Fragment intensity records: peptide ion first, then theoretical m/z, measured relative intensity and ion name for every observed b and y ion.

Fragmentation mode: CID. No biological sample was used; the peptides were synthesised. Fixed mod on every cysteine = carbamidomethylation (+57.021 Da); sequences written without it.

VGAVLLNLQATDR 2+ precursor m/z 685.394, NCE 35
228.134 110 b3
290.146 80 y2
327.203 104 b4
352.190 4 y6++
391.194 196 y3
409.212 16 y7++
440.287 239 b5
462.231 553 y4
465.754 11 y8++
522.296 25 y9++
553.371 327 b6
590.289 599 y5
607.349 50 y11++
635.859 15 y12++
667.414 156 b7
703.373 387 y6
780.498 147 b8
817.416 999 y7
908.556 243 b9
930.500 853 y8
979.594 122 b10
1043.584 614 y9
1080.641 60 b11
1142.653 45 y10
1195.668 42 b12
1213.690 7 y11
1270.711 6 y12

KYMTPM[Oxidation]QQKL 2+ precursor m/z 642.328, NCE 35
260.197 135 y2
292.166 131 b2
311.157 1 b5++
332.178 2 y5++
384.675 26 b6++
388.255 88 y3
423.206 321 b3
431.229 28 y7++
512.733 57 b8++
516.314 47 y4
524.254 718 b4
576.781 188 b9++
578.280 142 y9++
621.307 18 b5
663.349 38 y5
760.402 999 y6
768.342 126 b6
861.450 608 y7
896.400 173 b7
992.490 612 y8
1024.459 488 b8
1152.554 12 b9
1155.554 661 y9

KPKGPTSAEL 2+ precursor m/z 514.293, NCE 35
226.155 174 b2
261.145 26 y2
332.182 11 y3
348.706 5 b7++
354.250 57 b3
384.224 47 b8++
401.719 2 y8++
411.271 13 b4
419.214 11 y4
448.745 999 b9++
450.245 70 y9++
508.324 7 b5
520.261 1 y5
609.372 65 b6
617.314 20 y6
674.336 70 y7
696.404 57 b7
767.441 224 b8
802.430 211 y8
896.484 75 b9
899.483 198 y9

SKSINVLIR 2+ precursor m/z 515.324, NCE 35
175.119 27 y1
216.134 195 b2
288.203 37 y2
303.166 37 b3
307.703 1 y5++
315.184 2 b6++
364.245 1 y6++
371.727 3 b7++
401.287 83 y3
407.761 1 y7++
416.250 38 b4
428.269 1 b8++
471.808 43 y8++
500.355 45 y4
530.293 8 b5
614.398 187 y5
629.362 33 b6
727.482 188 y6
742.446 25 b7
814.515 999 y7
855.530 46 b8
942.609 1 y8